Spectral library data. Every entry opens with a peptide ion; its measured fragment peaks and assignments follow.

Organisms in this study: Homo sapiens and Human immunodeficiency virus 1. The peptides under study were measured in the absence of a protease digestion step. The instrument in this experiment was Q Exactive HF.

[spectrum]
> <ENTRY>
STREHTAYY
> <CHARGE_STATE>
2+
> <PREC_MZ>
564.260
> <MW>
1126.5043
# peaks
84.0806 | 6
104.0704 | 2
110.0710 | 2 [imm H]
129.1018 | 9
136.0754 | 44 [imm Y]
165.0543 | 3
173.0917 | 2 [internal-TA]
182.0806 | 10 [y1]
207.1122 | 6 [internal-AY-CO]
235.1072 | 5 [internal-AY]
267.1003 | 4
328.1171 | 2
331.0978 | 6
334.1608 | 2
345.1436 | 27 [y2]
356.1793 | 4
361.1713 | 2
583.2932 | 6 [a5]
611.2880 | 16 [b5]
666.3298 | 5
668.3102 | 15
684.3401 | 6 [a6]
694.3247 | 30 [b6-H2O]
707.3558 | 2
712.3351 | 41 [b6]
719.3562 | 2
737.3657 | 16
739.3459 | 36
747.3503 | 5
755.3772 | 20 [a7]
765.3616 | 66 [b7-H2O]
783.3719 | 100 [b7]
900.4293 | 12
902.4082 | 4
918.4403 | 27 [a8]
928.4250 | 15 [b8-H2O]
946.4357 | 39 [b8]
964.4464 | 4
1109.4980 | 11
1127.5078 | 19 [precursor]
Confidence: 0.99

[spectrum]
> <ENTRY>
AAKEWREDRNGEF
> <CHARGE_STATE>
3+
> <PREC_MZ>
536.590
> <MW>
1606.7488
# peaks
115.0863 | 9 [a2]
120.0807 | 9 [imm F]
122.0808 | 3
129.1018 | 21
143.0813 | 5 [b2]
166.0858 | 10 [y1]
267.1334 | 10
400.2183 | 3 [b4]
622.2927 | 3 [y5]
673.3273 | 6
691.3352 | 3
701.3560 | 2
758.4146 | 5
776.4244 | 5
786.4083 | 9
802.4033 | 2
804.4189 | 10
869.4457 | 7
887.4557 | 10
905.4700 | 5
967.4813 | 11
1007.2981 | 2
1034.5255 | 2
1052.5348 | 16
1070.5787 | 15
1190.5156 | 4
1208.5408 | 26 [y9]
1319.5663 | 5 [y10-H2O]
1337.5830 | 43 [y10]
1371.6350 | 2
1442.6736 | 11 [b12]
1447.6516 | 3
1448.6547 | 22 [y11-NH3]
1460.6841 | 11
1465.6777 | 80 [y11]
1536.7142 | 42 [y12]
1540.8695 | 3
1572.7156 | 3
1590.7152 | 5
1607.7522 | 100 [precursor]
Confidence: 0.99